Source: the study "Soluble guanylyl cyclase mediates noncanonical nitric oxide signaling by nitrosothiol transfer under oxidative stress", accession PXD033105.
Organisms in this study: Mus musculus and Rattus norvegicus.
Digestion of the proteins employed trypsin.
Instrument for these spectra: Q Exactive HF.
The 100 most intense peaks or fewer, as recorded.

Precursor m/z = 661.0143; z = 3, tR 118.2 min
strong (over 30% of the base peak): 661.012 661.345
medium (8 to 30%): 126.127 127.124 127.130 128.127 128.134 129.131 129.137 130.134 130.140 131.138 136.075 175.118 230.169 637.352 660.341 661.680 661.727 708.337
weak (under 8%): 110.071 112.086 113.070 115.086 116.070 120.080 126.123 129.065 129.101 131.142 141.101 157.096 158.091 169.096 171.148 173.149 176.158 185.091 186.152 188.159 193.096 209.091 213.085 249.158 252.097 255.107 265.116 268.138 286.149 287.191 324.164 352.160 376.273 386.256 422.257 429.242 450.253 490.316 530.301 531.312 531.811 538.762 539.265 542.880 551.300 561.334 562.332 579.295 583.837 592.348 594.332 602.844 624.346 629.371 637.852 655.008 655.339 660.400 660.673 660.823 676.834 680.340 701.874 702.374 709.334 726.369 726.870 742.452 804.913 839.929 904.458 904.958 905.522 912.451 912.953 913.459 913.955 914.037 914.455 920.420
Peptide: [+229.1629]-GYEEPDRYIVVGAQR
Match confidence: very high
Intensity explained: 80% | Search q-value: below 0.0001 | Taxon: Rattus norvegicus | Observed mass: 1980.021 Da | Order not fixed by the main ion series: P5-D6, V11-A13
Identified fragments: y1 (175.118) | y5 (530.301) | y6 (629.371) | y7 (742.452) | y8 (905.522) | y9(2+) (531.312) | y11(2+) (637.352) | y12(2+) (701.874) | b1 (287.191) | b2 (450.253) | b3 (579.295) | b4 (708.337) | b6 (920.420) | b7(2+) (538.762) | b9(2+) (676.834) | b10(2+) (726.369) | b13(2+) (839.929) | y1-NH3 (158.091) | y2-NH3 (286.149) | a2 (422.257) | a3 (551.300) | a4 (680.340) | prec-H2O(3+) (655.008) | prec(3+) (661.012) | int GA (129.065) | int VG-CO (129.101) | int VG (157.096) | int PD-CO (185.091) | int PD (213.085) | immonium R-NH3 (112.086) | immonium Y (136.075) | whole tag (230.169) | reporter (126.123) | reporter (126.127) | reporter (127.124) | reporter (127.130) | reporter (128.127) | reporter (128.134) | reporter (129.131) | reporter (129.137) | reporter (130.134) | reporter (130.140) | reporter (131.138) | reporter (131.142) | y9(2+) M+1 (531.811) | b7(2+) M+1 (539.265) | y11(2+) M+1 (637.852) | prec-H2O(3+) M+1 (655.339) | prec(3+) M+1 (661.345) | prec(3+) M+2 (661.680) | y12(2+) M+1 (702.374) | b4 M+1 (709.334) | b10(2+) M+1 (726.870)